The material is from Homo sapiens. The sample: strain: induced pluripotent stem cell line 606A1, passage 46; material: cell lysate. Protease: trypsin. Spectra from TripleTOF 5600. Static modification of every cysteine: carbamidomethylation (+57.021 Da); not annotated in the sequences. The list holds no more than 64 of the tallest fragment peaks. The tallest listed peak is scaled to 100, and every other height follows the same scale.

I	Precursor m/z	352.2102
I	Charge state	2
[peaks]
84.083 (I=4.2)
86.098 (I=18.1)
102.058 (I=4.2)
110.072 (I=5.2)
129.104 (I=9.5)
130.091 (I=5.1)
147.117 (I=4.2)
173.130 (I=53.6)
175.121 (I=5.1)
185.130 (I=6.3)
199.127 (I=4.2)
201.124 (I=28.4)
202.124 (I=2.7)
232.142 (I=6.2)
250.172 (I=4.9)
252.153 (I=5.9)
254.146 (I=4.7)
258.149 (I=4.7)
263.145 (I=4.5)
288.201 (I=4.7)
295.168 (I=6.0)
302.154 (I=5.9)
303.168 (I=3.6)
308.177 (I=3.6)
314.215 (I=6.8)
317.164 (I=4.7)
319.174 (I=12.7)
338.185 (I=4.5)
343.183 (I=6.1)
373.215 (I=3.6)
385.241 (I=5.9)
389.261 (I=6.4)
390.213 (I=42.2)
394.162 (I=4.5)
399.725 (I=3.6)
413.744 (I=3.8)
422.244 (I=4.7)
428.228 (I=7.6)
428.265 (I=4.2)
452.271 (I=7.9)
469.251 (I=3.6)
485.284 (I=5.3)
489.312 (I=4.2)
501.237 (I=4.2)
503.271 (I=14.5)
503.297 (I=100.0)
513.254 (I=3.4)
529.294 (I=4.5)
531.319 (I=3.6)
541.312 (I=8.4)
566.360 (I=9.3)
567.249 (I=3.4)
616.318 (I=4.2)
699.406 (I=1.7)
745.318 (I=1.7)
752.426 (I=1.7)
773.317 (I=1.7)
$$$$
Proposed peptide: SLLASGR, 95%
PTMs: none
Mass error: +4.8 ppm
Share of listed intensity explained: 59%
Cleavages seen: 5 of 6
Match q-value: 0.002
Stretches of unproven order: S1-L2
Fragment assignments:
86.098,L/I immonium
173.130,a2
175.121,y1
185.130,int. LA
201.124,b2
232.142,y2
252.153,y5++
314.215,b3
319.174,y3
385.241,b4
390.213,y4
485.284,y5-H2O
503.297,y5
529.294,b6